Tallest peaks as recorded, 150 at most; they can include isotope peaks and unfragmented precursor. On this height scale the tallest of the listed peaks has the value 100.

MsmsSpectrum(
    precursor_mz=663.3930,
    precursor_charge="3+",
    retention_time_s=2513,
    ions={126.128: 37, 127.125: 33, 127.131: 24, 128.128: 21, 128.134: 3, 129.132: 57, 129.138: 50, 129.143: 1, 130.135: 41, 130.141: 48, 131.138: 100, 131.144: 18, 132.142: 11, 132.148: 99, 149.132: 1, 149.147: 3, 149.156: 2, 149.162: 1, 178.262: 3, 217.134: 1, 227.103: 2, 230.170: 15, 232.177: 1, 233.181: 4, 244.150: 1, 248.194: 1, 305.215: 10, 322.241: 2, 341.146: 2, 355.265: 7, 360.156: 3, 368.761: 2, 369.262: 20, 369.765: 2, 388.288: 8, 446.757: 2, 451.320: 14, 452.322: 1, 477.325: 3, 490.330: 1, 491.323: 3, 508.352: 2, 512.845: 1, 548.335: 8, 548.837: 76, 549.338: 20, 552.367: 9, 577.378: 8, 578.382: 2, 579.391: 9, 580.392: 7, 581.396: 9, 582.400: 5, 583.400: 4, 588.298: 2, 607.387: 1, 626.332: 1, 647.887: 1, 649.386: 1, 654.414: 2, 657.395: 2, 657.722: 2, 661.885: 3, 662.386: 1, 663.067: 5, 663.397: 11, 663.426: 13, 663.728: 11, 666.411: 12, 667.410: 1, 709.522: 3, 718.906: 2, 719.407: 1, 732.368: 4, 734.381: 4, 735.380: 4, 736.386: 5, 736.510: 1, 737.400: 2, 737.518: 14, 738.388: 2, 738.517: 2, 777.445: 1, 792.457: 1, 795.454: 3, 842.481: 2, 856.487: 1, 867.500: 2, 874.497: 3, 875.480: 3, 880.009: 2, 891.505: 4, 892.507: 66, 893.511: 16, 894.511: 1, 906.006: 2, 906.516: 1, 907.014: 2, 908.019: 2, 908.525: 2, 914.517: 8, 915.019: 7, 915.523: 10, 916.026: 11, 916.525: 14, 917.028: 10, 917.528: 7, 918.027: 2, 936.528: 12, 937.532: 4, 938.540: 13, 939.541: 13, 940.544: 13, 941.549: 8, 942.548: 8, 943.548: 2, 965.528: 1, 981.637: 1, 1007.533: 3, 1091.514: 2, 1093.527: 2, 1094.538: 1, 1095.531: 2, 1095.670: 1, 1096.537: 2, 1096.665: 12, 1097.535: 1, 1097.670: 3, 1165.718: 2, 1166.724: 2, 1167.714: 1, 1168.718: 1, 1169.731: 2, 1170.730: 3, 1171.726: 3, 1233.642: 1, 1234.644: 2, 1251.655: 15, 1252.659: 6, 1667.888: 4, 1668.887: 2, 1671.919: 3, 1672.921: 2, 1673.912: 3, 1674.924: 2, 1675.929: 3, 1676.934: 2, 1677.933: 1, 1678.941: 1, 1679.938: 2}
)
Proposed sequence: [TMTpro]-K[TMTpro]PFDPENTK[TMTpro]
How sure: 99%
Modified residues: a TMTpro tag on the N-terminus, a TMTpro tag on K1 and a TMTpro tag on K9; Chemical formula: C72[13C]21H149N15[15N]6O25; Calculated monoisotopic mass: 1987.1560 Da; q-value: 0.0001; Species: Mus musculus; Precursor neutral mass: 1987.157 Da
Assignments:
mz,ion
451.320,y1
552.367,y2
666.411,y3
795.454,y4
892.507,y5
446.757,y5^2
1007.533,y6
1251.655,y8
626.332,y8^2
737.518,b1
369.262,b1^2
981.637,b3
491.323,b3^2
1096.665,b4
548.837,b4^2
718.906,b7^2
649.386,y3-17
777.445,y4-18
874.497,y5-18
875.480,y5-17
1233.642,y8-18
709.522,a1
657.395,parent-18^3
663.397,parent^3
227.103,int PE
341.146,int PEN
360.156,int PFD
305.215,cleaved tag
126.128,tag reporter
127.125,tag reporter
127.131,tag reporter
128.128,tag reporter
128.134,tag reporter
129.132,tag reporter
129.138,tag reporter
129.143,tag reporter
130.135,tag reporter
130.141,tag reporter
131.138,tag reporter
131.144,tag reporter
132.142,tag reporter
132.148,tag reporter
369.765,b1^2 M+1
452.322,y1 M+1
549.338,b4^2 M+1
663.728,parent^3 M+1
667.410,y3 M+1
719.407,b7^2 M+1
738.517,b1 M+1
893.511,y5 M+1
894.511,y5 M+2
1097.670,b4 M+1
1234.644,y8-18 M+1
1252.659,y8 M+1

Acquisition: The sample analysed here came from Mus musculus. Sample conditions: material: heart. The peptides come from proteins digested with trypsin. The measurements used Orbitrap Fusion Lumos as the mass spectrometer and HCD for fragmentation.